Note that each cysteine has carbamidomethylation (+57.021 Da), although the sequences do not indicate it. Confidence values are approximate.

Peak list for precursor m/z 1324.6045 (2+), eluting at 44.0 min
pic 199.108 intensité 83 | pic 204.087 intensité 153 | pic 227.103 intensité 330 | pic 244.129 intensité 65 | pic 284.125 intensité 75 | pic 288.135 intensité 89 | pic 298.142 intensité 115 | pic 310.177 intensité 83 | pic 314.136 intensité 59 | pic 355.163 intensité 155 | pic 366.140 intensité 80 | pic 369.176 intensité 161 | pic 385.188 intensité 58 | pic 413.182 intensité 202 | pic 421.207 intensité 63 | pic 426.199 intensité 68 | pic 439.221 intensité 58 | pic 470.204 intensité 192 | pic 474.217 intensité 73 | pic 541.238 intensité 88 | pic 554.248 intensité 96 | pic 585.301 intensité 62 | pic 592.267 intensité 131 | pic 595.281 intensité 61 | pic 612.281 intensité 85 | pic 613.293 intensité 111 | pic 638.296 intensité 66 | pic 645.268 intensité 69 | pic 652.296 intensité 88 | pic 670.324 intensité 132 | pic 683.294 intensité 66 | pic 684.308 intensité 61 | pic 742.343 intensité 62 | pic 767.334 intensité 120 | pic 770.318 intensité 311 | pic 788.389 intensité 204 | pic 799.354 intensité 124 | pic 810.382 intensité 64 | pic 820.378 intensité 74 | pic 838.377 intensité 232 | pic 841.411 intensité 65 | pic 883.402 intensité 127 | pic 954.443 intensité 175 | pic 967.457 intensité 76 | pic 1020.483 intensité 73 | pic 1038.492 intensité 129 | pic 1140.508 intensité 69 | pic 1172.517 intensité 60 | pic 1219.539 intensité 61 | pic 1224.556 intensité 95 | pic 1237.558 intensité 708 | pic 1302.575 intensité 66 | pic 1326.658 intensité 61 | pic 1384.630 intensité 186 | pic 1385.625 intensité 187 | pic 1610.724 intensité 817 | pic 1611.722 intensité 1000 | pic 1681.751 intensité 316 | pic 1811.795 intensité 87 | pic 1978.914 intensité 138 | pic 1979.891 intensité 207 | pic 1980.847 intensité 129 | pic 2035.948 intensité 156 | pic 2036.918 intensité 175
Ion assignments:
- y_2 +YK, 310.177
- y_3 +E, 439.221
- y_4 +D, 554.248
- y_5 +E, 683.294
- y_6 +S, 770.318
- y_7 +L, 883.402
- y_8 +A, 954.443
- y_10 +GE, 1140.508
- y_11 +P, 1237.558
- y_12 +F, 1384.630
- y_14 +PE, 1610.724
- y_15 +A, 1681.751
- y_18 +PAE, 1978.914
- y_19 +G, 2035.948
- y_22^2 +PEW, 1224.556
- b_5, 613.293
- b_6 +G, 670.324
- b_9 +PAE, 967.457
- b_10 +A, 1038.492
- y_3-H2O, 421.207
- y_11-H2O, 1219.539
- y_12-NH3^2, 684.308
- b_5-H2O, 595.281
- b_10-H2O, 1020.483
- a_5, 585.301
- internal-PE-CO, 199.108
- internal-PE, 227.103
- internal-PGE, 284.125
- internal-PAE, 298.142
- internal-SPE, 314.136
- internal-GPAE, 355.163
- internal-PAEA, 369.176
- internal-PEW, 413.182
- internal-PEWG, 470.204
- internal-PEWGPA, 638.296
- y_12 isotope, 1385.625
- y_14 isotope, 1611.722
Candidate peptides:
1. LSPEWGPAEAPEFPGEALSEDEYK (prob. 0.99)
Molecular formula: C120H170N26O42; Calculated monoisotopic mass: 2647.1966 Da; Error: -0.8 ppm; Intensity explained: 71%; Cleavages seen: 15 of 23; Neutral mass: 2647.194 Da; Order not shown by the fragments: L1-S2, P3-W5, P7-E9, P11-E12, G15-E16, Y23-K24

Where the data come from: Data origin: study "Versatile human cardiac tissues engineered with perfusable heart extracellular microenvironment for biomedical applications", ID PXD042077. Sample origin: Sus scrofa domesticus. Sample details: material: decellularized heart extracellular matrix hydrogel. For digestion, trypsin was used. Acquisition: HCD on Q Exactive HF.